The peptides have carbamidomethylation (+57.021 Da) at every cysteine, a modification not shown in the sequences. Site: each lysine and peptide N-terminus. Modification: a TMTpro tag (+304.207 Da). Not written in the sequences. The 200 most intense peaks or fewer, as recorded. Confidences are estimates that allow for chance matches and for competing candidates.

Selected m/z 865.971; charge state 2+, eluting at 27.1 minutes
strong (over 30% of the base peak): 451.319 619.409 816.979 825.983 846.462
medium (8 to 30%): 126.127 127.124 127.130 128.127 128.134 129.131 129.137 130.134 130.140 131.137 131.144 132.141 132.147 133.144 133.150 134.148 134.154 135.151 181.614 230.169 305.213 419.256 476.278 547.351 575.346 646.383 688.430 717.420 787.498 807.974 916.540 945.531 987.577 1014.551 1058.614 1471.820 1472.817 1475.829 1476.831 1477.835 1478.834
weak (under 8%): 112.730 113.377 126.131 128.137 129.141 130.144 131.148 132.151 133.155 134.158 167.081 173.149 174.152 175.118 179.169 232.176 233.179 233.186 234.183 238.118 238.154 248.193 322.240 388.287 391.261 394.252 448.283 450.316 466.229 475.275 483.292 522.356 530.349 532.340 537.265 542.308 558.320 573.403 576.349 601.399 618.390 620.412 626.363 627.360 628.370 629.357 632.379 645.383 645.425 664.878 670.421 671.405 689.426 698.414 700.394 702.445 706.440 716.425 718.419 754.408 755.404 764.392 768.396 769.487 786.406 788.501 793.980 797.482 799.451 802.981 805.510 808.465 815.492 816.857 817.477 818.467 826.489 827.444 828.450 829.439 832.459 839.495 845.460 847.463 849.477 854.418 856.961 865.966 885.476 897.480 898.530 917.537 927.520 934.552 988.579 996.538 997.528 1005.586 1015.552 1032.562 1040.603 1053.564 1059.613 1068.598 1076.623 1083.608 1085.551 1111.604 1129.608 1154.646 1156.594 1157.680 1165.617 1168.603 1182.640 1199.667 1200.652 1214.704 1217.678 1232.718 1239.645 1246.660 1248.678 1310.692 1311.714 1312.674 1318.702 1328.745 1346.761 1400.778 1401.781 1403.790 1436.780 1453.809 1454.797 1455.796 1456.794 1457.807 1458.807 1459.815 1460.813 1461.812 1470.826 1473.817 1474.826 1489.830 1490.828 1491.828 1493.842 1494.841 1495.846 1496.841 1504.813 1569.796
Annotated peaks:
precursor-H3PO4++	816.979
y3	619.409
b6	846.462
y1	451.319
b3	575.346
b8-H3PO4	1014.551
reporter ion	128.134
reporter ion	132.147
reporter ion	133.144
reporter ion	131.144
reporter ion	134.148
b4	646.383
reporter ion	130.134
reporter ion	133.150
reporter ion	134.154
reporter ion	129.137
reporter ion	132.141
reporter ion	127.130
b5	717.420
reporter ion	135.151
reporter ion	129.131
reporter ion	128.127
reporter ion	130.140
reporter ion	126.127
y5-H3PO4	787.498
reporter ion	127.124
b2	476.278
a3	547.351
y8-H3PO4	1058.614
reporter ion	131.137
b1	419.256
b7	945.531
y7-H3PO4	987.577
y4-H3PO4	688.430
intact tag	305.213
y6-H3PO4	916.540
b10-H3PO4	1182.640
precursor-H3PO4++ 13C	817.477
y10-H3PO4	1214.704
y2	522.356
precursor++	865.966
b9-H3PO4	1111.604
a6	818.467
a5	689.426
b6-NH3	829.439
a7	917.537
a1	391.261
b8-H3PO4 13C	1015.552
b5-NH3	700.394
a4	618.390
y9-H3PO4	1157.680
b6 13C	847.463
y3-H2O	601.399
y3 13C	620.412
b4-NH3	629.357
y4	786.406
b7-H2O	927.520
b6-H2O	828.450
y5-H3PO4 13C	788.501
y4-H2O	768.396
b5 13C	718.419
b3 13C	576.349
y7-H3PO4 13C	988.579
y8	1156.594
b4-H2O	628.370
a2	448.283
y8-H3PO4 13C	1059.613
b3-NH3	558.320
reporter ion	128.137
reporter ion	132.151
reporter ion	129.141
reporter ion	131.148
y10	1312.674
y7	1085.551
reporter ion	134.158
reporter ion	133.155
reporter ion	130.144
precursor-H2O++	856.961
reporter ion	126.131
y5	885.476
y5-H3PO4++	394.252
Match: NGVAAEVS(ph)PAK
Certainty: 99%
Competing matches: n/a
Modified residues: phosphorylation on S8; Formula: C60[13C]14H126N15[15N]4O25P; Share of listed intensity explained: 75%; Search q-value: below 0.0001; From protein: HIRA-interacting protein 3 (HIRIP3, Q9BW71); Order not fixed by the main ion series: none

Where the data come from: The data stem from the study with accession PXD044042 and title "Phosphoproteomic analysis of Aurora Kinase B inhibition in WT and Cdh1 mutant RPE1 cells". Biological source: Homo sapiens. Recorded for this sample: strain: RPE1; material: cells; tmt mix: wild type and Cdh1 mutant, barasertib and untreated. Proteins were cut into peptides with trypsin. The peptide ions were fragmented by HCD; the mass spectrometer was Orbitrap Eclipse.